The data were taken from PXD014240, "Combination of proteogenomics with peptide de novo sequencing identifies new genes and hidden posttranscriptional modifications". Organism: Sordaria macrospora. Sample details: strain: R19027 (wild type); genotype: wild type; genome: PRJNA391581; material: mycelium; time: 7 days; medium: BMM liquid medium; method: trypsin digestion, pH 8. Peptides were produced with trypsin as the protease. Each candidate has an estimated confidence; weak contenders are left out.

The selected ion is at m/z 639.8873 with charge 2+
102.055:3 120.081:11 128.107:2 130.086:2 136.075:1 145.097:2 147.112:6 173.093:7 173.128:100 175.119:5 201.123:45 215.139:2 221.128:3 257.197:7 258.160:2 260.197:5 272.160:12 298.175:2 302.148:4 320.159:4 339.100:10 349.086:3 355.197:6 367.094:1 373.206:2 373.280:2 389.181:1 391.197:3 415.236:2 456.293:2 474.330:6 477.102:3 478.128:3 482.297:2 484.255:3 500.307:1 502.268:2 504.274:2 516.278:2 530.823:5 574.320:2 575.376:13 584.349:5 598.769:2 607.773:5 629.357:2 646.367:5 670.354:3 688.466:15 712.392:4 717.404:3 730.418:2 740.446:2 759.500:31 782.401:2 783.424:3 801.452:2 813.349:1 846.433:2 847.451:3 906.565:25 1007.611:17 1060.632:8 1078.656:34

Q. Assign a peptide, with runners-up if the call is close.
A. SIATFAITTLLK [0.99]

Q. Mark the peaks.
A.
y1+ +K 147.112
y2+ +L 260.197
y3+ +L 373.280
y4+ +T 474.330
y5+ +T 575.376
y6+ +I 688.466
y7+ +A 759.500
y8+ +F 906.565
y9+ +T 1007.611
y10+ +A 1078.656
b2+ +SI 201.123
b3+ +A 272.160
b4+ +T 373.206
y1-NH3+ 130.086
y10-H2O+ 1060.632
y10-H2O++ 530.823
b4-H2O+ 355.197
b5-H2O+ 502.268
a2+ 173.128
int AT-CO 145.097
int AT 173.093
int IT 215.139
int ATF-H2O 302.148
int ATF 320.159
int ATFA 391.197
immonium F 120.081

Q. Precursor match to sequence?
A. By calculation the m/z is 639.8870, which means an error of +0.4 ppm.